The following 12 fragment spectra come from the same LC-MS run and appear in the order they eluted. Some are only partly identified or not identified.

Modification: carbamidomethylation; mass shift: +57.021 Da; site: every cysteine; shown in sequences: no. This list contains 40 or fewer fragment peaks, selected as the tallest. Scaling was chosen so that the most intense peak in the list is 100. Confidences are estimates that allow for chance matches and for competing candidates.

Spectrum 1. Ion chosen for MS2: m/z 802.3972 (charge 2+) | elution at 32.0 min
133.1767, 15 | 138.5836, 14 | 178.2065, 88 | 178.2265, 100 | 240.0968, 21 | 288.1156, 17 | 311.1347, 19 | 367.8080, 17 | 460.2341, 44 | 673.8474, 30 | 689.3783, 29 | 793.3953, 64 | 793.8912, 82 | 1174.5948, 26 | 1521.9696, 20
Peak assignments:
y4	460.23
y6	689.38
y10	1174.59
y12++	673.85
b2-H2O	240.10
b3-H2O	311.13
parent-H2O++	793.40
parent-NH3++	793.89
Suggested sequence: EQATGAK(gg)DTKPMGR (85%); else EQATGAKDTK(gg)PMGR (5%)
The peaks do not settle the modification site.

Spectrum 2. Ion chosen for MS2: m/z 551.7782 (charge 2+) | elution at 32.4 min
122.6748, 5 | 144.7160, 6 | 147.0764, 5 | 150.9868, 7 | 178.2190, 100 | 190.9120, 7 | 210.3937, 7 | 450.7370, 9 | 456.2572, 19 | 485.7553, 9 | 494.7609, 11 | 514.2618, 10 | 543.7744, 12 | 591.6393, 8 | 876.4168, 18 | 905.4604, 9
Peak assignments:
y2	147.08
b4	456.26
y8-NH3++	485.76
Suggested sequence: DRIAK(gg)EEGA (90%)

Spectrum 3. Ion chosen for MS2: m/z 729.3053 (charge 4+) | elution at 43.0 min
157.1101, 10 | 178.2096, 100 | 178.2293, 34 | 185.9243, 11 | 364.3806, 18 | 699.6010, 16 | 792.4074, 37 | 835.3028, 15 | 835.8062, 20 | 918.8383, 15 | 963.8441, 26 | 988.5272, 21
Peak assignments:
y6	792.41
y8	988.53
b15++	835.30
b17++	963.84
b15++ iso1	835.81
Suggested sequence: ADCGHPCMAPCHTSSPCPVTACK(gg)AK (50%); else ADCGHPCMAPCHTSSPCPVTACKAK(gg) (10%)
The peaks do not settle the modification site.

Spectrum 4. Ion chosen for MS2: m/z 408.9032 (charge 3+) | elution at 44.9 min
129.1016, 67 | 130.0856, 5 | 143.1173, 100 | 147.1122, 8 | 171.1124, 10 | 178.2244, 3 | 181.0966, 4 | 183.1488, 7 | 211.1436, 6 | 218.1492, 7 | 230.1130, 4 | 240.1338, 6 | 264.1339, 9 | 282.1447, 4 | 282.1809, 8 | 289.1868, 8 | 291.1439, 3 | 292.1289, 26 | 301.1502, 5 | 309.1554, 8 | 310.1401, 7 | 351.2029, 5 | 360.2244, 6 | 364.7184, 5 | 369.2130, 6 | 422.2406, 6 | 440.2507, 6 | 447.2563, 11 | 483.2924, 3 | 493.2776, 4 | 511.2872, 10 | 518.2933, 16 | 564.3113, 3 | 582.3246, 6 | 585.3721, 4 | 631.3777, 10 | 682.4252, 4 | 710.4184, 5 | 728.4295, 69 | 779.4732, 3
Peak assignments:
y1	147.11
y2	218.15
y3	289.19
y5	564.31
y1-H2O	129.10
y1-NH3	130.09
Suggested sequence: KRYGRFQAAK (90%)

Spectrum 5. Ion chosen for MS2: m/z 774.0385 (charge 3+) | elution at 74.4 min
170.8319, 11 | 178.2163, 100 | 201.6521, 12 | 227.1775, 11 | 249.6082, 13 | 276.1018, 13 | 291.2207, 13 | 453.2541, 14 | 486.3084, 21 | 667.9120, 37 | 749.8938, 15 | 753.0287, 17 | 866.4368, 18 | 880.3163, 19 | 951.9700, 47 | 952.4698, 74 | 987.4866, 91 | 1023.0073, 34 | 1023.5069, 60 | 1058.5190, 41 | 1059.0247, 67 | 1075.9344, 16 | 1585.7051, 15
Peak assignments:
y14++	866.44
y16++	951.97
y17++	987.49
y18++	1023.01
y19++	1058.52
b3	276.10
y16++ iso1	952.47
y18++ iso1	1023.51
y19++ iso1	1059.02
Suggested sequence: GM(ox)AAAGNYAWVNRSSMTFLTR (90%)

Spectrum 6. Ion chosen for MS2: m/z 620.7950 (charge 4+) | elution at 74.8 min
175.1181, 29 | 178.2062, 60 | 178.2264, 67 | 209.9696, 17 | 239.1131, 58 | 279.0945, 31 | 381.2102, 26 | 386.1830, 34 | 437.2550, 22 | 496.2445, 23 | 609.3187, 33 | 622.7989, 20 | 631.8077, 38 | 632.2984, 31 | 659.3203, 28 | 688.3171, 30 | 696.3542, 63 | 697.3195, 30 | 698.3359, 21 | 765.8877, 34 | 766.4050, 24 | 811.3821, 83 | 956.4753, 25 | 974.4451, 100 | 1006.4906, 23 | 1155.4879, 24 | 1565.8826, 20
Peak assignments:
y3	381.21
y4	496.24
y5	609.32
y6	696.35
y7	811.38
y8	974.45
b2	239.11
b3	386.18
b12++	631.81
b13++	697.32
b12-H2O++	622.80
b13-H2O++	688.32
internal-YD	279.09
Suggested sequence: THFGGGK(gg)TTGFGMIYDSLDYAK (90%)

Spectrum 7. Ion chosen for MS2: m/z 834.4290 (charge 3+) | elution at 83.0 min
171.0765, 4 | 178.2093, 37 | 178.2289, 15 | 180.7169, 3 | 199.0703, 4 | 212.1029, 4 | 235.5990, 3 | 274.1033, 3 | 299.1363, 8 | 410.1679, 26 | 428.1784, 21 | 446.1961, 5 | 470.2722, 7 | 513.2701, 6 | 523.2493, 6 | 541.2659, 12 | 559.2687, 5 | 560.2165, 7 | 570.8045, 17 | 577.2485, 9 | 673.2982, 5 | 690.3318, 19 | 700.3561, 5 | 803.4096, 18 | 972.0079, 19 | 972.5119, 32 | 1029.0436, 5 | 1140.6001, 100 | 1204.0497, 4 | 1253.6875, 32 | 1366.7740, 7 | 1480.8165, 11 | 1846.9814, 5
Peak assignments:
y4	470.27
y6	700.36
y9	1140.60
y9++	570.80
y10	1253.69
y11	1366.77
y12	1480.82
y16++	972.01
b3	274.10
b6	559.27
y8-H2O++	513.27
b2-H2O	199.07
b5-H2O	428.18
b6-H2O	541.27
internal-PSFMN	577.25
internal-PSFMNI	690.33
y16++ iso1	972.51
Suggested sequence: ESGATIPSFMNIIPTK(gg)ETPPTR (90%)

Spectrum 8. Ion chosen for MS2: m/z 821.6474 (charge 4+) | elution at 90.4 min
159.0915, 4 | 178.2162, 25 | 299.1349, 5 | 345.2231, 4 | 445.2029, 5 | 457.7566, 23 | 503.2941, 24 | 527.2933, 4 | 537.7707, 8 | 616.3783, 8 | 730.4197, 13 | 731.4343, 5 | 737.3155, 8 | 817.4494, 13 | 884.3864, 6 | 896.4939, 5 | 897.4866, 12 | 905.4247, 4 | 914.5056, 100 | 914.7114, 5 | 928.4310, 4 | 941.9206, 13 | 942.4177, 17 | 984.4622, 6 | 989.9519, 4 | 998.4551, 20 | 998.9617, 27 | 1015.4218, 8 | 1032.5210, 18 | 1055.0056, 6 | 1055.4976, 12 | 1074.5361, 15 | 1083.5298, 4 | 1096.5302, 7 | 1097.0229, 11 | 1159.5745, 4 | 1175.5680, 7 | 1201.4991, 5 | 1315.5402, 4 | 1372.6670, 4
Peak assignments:
y3	345.22
y5	503.29
y6	616.38
y7	730.42
y8	817.45
y9	914.51
y9++	457.76
y10	1074.54
y10++	537.77
b3	445.20
b5	737.32
b6	884.39
b7	1015.42
b8	1201.50
b9	1315.54
b14++	941.92
b15++	998.46
b16++	1055.01
y9-H2O	896.49
y9-NH3	897.49
b15-NH3++	989.95
b17-H2O++	1096.53
b17-NH3++	1097.02
internal-PSN	299.13
immonium W	159.09
b14++ iso1	942.42
b15++ iso1	998.96
Suggested sequence: SK(gg)DYEFMWNPHLGYILTCPSNLGTGLR (99%)

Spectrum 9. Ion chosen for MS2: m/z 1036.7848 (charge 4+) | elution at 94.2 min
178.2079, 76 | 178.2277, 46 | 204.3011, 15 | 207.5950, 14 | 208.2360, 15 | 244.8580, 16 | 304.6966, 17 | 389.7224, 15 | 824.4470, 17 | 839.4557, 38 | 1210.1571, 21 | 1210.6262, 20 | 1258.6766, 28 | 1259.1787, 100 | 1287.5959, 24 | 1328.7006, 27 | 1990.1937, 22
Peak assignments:
y14++	839.46
y21++	1210.16
y22++	1258.68
b13	1287.60
Suggested sequence: AFGPSETNESPAVVLEPPVVSMEVSEPHILETLKPATK(gg) (35%); else AFGPSETNESPAVVLEPPVVSMEVSEPHILETLK(gg)PATK (20%)
The peaks do not settle the modification site.

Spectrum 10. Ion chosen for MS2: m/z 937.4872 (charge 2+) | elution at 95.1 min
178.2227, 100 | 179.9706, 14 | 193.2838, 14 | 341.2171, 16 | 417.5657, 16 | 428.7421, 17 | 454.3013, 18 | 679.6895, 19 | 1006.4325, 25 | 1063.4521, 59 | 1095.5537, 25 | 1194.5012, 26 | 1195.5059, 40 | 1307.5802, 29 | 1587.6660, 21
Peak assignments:
y8	1006.43
y9	1063.45
y10	1194.50
y11	1307.58
b5	454.30
Suggested sequence: GVLIALLMGVNNNETCR (90%)

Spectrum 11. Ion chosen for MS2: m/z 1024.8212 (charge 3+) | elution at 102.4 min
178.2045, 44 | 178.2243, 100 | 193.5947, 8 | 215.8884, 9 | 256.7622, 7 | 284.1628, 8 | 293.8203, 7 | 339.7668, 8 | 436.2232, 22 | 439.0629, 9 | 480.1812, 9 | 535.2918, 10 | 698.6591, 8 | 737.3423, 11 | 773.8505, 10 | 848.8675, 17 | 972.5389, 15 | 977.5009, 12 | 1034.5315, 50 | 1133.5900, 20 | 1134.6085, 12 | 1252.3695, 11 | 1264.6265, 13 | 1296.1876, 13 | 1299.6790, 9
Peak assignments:
y4	436.22
y5	535.29
y10	977.50
y11	1034.53
y12	1133.59
y13	1264.63
b3-H2O	284.16
b14-H2O++	773.85
Suggested sequence: TTVFGMTGHLPDFCMLMVGSNAGIVGMTK (60%)

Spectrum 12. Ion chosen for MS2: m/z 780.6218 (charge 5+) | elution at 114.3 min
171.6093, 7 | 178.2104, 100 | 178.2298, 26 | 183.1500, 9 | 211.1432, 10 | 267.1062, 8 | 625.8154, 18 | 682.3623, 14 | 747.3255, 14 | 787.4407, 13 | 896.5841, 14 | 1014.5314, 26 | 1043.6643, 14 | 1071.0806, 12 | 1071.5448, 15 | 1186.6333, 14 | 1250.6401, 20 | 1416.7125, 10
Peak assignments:
y10	1250.64
y10++	625.82
y11++	682.36
y13++	787.44
b8	896.58
b9	1043.66
y10-CH4SO	1186.63
Suggested sequence: VFVKPLVLFCPPEHYEALVSPILGPLFTYLHM(ox)R (60%)

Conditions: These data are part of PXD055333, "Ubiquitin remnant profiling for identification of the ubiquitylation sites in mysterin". Sample organism: Homo sapiens. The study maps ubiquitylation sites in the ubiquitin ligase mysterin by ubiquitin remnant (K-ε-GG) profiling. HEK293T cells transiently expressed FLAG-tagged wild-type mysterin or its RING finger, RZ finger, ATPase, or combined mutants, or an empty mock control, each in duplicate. Sample details: strain: HEK293T; material: cells; genotype: mysterin RING finger and RZ finger mutant (H4014N/H4509A) overexpression; extract: K-ε-GG ubiquitin remnant peptide enrichment. The proteins had been digested by trypsin. Acquisition details: instrument Orbitrap Fusion Lumos, fragmentation HCD.